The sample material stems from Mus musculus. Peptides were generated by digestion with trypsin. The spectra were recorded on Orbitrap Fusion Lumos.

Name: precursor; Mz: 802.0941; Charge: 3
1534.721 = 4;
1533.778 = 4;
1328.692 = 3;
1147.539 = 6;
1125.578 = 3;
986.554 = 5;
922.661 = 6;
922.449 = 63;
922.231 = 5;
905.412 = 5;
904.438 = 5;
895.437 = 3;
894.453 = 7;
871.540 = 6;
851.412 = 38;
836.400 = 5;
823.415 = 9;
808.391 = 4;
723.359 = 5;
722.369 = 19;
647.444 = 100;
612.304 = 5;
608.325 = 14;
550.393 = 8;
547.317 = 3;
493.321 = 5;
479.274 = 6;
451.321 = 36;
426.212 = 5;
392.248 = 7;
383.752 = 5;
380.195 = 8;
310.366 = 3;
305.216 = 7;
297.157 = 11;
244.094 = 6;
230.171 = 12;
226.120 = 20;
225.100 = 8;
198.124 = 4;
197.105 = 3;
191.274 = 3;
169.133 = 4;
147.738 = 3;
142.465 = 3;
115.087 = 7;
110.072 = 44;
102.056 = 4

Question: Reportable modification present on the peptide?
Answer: Yes - a TMTpro tag on the N-terminus and a TMTpro tag on K17.

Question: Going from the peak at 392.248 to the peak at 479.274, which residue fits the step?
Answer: Gap 87.026: serine (S), residue mass 87.032.

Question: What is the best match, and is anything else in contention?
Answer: [+304.2071]-SSENEAPQATVDSHPVK[+304.2071], 99%

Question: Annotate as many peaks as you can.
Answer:
* 102.056 = immonium E
* 110.072 = immonium H
* 197.105 = int(SH-CO)
* 198.124 = int(PQ-CO)
* 225.100 = int(SH)
* 226.120 = int(PQ)
* 244.094 = int(EN)
* 297.157 = int(APQ)
* 305.216 = intact tag
* 392.248 = b1
* 451.321 = y1
* 479.274 = b2
* 550.393 = y2
* 608.325 = b3
* 612.304 = int(PQATVD)
* 647.444 = y3
* 722.369 = b4
* 823.415 = a5
* 851.412 = b5
* 871.540 = y5
* 894.453 = a6
* 904.438 = b6-H2O
* 905.412 = b6-NH3
* 922.449 = b6
* 986.554 = y6

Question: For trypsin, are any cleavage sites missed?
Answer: None were missed.

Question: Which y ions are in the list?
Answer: y1, y2, y3, y5 and y6.

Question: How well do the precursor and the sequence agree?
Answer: The calculated m/z comes out at 802.0915, for an error of +3.2 ppm.

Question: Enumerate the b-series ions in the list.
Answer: b1, b2, b3, b4, b5 and b6.